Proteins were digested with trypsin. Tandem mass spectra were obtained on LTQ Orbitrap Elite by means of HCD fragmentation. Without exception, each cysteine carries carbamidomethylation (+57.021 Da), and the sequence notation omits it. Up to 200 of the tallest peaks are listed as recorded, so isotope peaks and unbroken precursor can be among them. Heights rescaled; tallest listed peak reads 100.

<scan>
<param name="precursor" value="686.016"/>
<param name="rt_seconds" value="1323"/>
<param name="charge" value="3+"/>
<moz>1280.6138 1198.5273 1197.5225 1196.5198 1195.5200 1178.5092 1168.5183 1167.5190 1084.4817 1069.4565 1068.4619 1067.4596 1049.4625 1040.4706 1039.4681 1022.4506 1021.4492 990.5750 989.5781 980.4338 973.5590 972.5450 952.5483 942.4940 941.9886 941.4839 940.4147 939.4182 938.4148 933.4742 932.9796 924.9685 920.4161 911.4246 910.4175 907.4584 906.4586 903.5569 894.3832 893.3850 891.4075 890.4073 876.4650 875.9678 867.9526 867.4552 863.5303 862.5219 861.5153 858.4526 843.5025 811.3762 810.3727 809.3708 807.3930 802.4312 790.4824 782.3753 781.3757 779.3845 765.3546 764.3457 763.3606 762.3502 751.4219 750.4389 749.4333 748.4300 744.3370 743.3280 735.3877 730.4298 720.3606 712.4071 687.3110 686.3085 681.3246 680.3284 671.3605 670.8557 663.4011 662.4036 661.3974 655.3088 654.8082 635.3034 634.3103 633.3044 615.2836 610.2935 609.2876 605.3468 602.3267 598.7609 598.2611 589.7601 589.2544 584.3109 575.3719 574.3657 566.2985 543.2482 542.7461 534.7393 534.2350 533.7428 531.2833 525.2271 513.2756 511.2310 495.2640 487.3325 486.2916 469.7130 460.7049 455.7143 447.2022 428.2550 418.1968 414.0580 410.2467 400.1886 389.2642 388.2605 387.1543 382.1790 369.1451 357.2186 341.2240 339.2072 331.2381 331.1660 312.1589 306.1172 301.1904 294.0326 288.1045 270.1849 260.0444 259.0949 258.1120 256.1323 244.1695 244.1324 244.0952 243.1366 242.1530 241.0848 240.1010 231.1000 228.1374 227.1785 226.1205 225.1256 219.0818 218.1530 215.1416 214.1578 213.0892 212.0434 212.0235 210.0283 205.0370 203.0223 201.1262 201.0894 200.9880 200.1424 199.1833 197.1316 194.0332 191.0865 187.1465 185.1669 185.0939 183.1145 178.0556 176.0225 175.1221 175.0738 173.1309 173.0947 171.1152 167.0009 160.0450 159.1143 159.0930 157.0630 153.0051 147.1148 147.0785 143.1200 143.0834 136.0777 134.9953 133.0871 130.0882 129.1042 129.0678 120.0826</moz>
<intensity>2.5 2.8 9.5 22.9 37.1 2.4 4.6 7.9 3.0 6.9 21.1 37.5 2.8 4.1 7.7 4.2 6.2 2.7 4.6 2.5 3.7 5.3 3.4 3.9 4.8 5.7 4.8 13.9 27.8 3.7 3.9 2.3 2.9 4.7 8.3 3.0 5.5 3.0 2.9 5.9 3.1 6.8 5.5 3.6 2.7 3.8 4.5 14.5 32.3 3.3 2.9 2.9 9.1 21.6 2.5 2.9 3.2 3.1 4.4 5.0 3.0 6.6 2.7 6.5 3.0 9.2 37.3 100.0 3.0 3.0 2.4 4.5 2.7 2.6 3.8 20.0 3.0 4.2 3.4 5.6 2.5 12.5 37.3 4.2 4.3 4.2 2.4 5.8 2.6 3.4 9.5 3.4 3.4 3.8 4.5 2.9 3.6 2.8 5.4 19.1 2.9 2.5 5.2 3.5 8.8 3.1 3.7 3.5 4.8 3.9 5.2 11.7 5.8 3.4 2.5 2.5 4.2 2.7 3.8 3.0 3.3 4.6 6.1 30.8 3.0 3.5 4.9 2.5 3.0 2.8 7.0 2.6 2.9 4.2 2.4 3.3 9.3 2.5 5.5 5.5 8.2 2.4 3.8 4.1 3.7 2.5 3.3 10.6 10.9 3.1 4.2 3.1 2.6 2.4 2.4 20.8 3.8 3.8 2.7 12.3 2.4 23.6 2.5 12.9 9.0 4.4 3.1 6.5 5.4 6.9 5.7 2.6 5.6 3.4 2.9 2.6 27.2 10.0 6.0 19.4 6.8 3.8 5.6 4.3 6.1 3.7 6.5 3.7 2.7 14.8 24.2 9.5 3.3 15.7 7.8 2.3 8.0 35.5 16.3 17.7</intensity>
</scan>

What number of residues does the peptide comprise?
Its length is 19 residues.

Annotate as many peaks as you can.
120.0826: immonium F, 129.1042: y1-H2O, 130.0882: y1-NH3, 143.1200: int. GL-CO, 147.0785: a2, 147.1148: y1, 157.0630: b2-H2O, 171.1152: int. GL, 173.0947: int. AE-CO, 175.0738: b2, 191.0865: int. SM-CO, 200.1424: y2-H2O, 201.0894: int. AE, 201.1262: y2-NH3, 214.1578: int. QL-CO, 218.1530: y2, 219.0818: int. SM, 226.1205: int. SVG-H2O, 231.1000: int. EE-CO, 240.1010: int. EQ-H2O, 241.0848: int. EE-H2O, 242.1530: int. QL, 244.1324: int. SVG, 244.1695: y5^2, 258.1120: int. EQ, 259.0949: int. EE, 270.1849: int. VGL, 288.1045: b3-H2O, 306.1172: b3, 331.1660: int. SSVG, 331.2381: y3, 341.2240: int. VGLA, 357.2186: int. SVGL, 369.1451: int. EEQ-H2O, 387.1543: int. EEQ, 388.2605: y4, 389.2642: y4 iso1, 460.7049: b8-H2O^2, 469.7130: b8^2, 486.2916: y10-H2O^2, 487.3325: y5, 525.2271: b9-H2O^2, 534.2350: b9^2, 534.7393: b9^2 iso1, 574.3657: y6, 575.3719: y6 iso1, 584.3109: y16^3, 589.2544: b10-H2O^2, 589.7601: b10-H2O^2 iso1, 598.2611: b10^2, 598.7609: b10^2 iso1, 609.2876: b5, 610.2935: b5 iso1, 654.8082: b11^2, 655.3088: b11^2 iso1, 661.3974: y7, 662.4036: y7 iso1, 663.4011: y7 iso2, 680.3284: b6, 748.4300: y8, 749.4333: y8 iso1, 750.4389: y8 iso2, 781.3757: a7, 782.3753: a7 iso1, 802.4312: y15^2, 809.3708: b7, 810.3727: b7 iso1, 811.3762: b7 iso2, 843.5025: y9-H2O, 861.5153: y9, 862.5219: y9 iso1, 863.5303: y9 iso2, 867.4552: y16-NH3^2, 867.9526: y16-NH3^2 iso1, 875.9678: y16^2, 876.4650: y16^2 iso1, 910.4175: a8, 911.4246: a8 iso1, 920.4161: b8-H2O, 932.9796: y17-NH3^2, 933.4742: y17-NH3^2 iso1, 938.4148: b8, 939.4182: b8 iso1, 940.4147: b8 iso2, 941.4839: y17^2, 941.9886: y17^2 iso1, 942.4940: y17^2 iso2, 972.5450: y10-NH3, 989.5781: y10, 990.5750: y10 iso1, 1039.4681: a9, 1040.4706: a9 iso1, 1067.4596: b9, 1068.4619: b9 iso1, 1069.4565: b9 iso2, 1167.5190: a10, 1168.5183: a10 iso1, 1195.5200: b10, 1196.5198: b10 iso1, 1197.5225: b10 iso2, 1198.5273: b10 iso3

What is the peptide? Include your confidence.
SSMFRAEEEQLSSSVGLAK
P(correct): 90%